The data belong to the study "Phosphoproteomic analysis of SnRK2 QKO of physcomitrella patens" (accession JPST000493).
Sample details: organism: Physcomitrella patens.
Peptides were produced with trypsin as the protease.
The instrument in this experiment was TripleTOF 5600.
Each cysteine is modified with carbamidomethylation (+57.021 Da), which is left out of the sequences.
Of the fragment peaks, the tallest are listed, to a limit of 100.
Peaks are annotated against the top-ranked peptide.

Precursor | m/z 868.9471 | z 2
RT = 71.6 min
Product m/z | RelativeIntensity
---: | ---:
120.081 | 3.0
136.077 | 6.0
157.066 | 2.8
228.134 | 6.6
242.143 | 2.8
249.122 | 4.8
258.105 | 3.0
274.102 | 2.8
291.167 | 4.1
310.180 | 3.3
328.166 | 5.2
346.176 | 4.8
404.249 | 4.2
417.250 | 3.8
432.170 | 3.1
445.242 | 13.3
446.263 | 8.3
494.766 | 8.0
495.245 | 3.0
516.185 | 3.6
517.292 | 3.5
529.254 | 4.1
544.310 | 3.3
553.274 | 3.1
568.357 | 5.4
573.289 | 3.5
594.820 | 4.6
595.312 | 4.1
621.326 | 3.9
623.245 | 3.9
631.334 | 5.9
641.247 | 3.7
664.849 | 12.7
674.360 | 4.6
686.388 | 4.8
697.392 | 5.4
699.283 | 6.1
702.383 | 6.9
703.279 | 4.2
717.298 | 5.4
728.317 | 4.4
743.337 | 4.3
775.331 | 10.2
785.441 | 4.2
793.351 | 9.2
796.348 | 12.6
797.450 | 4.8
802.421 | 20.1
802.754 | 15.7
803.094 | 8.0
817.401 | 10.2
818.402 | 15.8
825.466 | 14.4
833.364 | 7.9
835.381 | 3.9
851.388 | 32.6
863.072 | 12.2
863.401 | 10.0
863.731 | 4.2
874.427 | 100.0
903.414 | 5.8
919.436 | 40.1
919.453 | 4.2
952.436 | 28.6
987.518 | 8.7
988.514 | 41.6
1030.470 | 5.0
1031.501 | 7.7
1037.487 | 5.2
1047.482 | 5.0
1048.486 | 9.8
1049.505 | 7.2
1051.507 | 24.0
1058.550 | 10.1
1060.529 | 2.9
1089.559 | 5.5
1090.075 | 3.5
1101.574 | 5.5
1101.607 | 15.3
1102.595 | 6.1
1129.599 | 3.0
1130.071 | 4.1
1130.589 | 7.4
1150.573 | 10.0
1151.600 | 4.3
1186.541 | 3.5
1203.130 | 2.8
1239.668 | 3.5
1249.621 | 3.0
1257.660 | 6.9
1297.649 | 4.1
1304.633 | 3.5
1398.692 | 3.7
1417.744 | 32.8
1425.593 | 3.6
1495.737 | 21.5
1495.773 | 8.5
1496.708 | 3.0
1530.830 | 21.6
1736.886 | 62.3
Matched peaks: [(310.180, "y2 +YK"), (796.348, "y6"), (952.436, "y8 +GV"), (1051.507, "y9 +V"), (1150.573, "y10 +V"), (1297.649, "y11 +F"), (1398.692, "y12 +T"), (1495.737, "y13 +P"), (686.388, "b7"), (1736.886, "precursor"), (120.081, "imm(F)"), (136.077, "imm(Y)")]
What it could be: {"GAIPTFVVGVNEQDYK": "strong, 90%"}
PTMs: none; Chemical formula: C79H121N19O25; Calculated monoisotopic mass: 1735.8781 Da; Share of listed intensity explained: 19%; Backbone bonds with an ion: 8 of 15; Observed mass: 1735.880 Da; Residues the ladder does not order: G1-I3, G9-V10, N11-D14, Y15-K16